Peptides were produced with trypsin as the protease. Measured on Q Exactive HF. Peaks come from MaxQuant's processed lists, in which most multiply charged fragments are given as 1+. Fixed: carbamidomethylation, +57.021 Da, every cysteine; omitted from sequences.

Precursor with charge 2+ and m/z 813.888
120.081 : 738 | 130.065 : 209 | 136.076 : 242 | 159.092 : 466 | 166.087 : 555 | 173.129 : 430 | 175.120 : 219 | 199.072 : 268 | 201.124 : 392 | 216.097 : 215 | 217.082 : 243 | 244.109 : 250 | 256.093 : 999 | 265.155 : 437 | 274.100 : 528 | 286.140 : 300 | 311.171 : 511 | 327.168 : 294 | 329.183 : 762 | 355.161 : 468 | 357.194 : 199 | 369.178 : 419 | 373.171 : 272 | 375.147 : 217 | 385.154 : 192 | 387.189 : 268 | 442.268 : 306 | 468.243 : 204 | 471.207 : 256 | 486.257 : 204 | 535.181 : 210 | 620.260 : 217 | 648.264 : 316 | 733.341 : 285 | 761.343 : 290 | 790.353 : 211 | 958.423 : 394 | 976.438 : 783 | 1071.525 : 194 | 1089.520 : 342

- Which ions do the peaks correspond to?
  y1 at 166.087; y2 at 265.155; b2 at 201.124; b3 at 329.183; b4 at 442.268; b6 at 733.341; b7 at 790.353; b8 at 976.438; b9 at 1089.520; b3-H2O at 311.171; b8-H2O at 958.423; b9-H2O at 1071.525; a2 at 173.129; int(DT-H2O) at 199.072; int(SQ) at 216.097; int(DT) at 217.082; int(GW) at 244.109; int(LGD) at 286.140; int(GWL) at 357.194; int(GDTV) at 373.171; int(MGW) at 375.147; int(LGDT) at 387.189; int(CMGW) at 535.181; imm. F at 120.081; imm. W at 159.092

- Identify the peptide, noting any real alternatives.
  LSQLCMGWLGDTVF
Confidence in the match: 99%